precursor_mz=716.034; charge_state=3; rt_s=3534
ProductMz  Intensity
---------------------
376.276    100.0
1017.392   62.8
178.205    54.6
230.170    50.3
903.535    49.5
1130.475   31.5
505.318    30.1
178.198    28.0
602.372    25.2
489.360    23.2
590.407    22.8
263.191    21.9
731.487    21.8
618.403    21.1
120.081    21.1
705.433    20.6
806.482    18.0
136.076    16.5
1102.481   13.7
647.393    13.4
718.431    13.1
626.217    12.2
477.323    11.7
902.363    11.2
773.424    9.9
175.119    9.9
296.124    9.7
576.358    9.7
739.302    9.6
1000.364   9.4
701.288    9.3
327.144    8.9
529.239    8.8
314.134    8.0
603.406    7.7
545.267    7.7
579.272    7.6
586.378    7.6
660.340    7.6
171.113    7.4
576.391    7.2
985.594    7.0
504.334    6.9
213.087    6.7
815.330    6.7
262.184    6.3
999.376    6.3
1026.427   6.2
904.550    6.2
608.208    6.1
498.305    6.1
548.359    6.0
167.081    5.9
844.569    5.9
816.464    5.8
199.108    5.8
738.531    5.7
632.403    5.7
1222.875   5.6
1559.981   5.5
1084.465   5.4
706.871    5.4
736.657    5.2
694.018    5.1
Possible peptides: {"DYLHGDNSDIIPTDTIK[TMT6plex]": "99%"}
PTMs: a TMT 6/10/11-plex tag on K17; Calculated monoisotopic mass: 2145.0793 Da; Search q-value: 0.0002; Organism: Mus musculus; Neutral mass: 2145.080 Da
Fragment annotation: immonium Y at 136.076, int PT-CO at 171.113, int PT at 199.108, cleaved tag at 230.170, int PTD-H2O at 296.124, int PTD at 314.134, y1 at 376.276, y2 at 489.360, b4 at 529.239, y3 at 590.407, b6 at 701.288, y4 at 705.433, y5 at 806.482, b7 at 815.330, b8 at 902.363, y6 at 903.535, b9-H2O at 999.376, b9-NH3 at 1000.364, b9 at 1017.392, a10 at 1102.481, b10 at 1130.475

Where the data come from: Source species: Mus musculus. Sample details: run type: fraction series; material: liver; genotype: Hlcs floxed; time: 24 h fasted; tmt mix: eGFP-injected control and iCre-injected Hlcs liver knockout; fraction: 23. The protein sample was treated with trypsin for digestion. Instrument and fragmentation method: Orbitrap Fusion Lumos, HCD.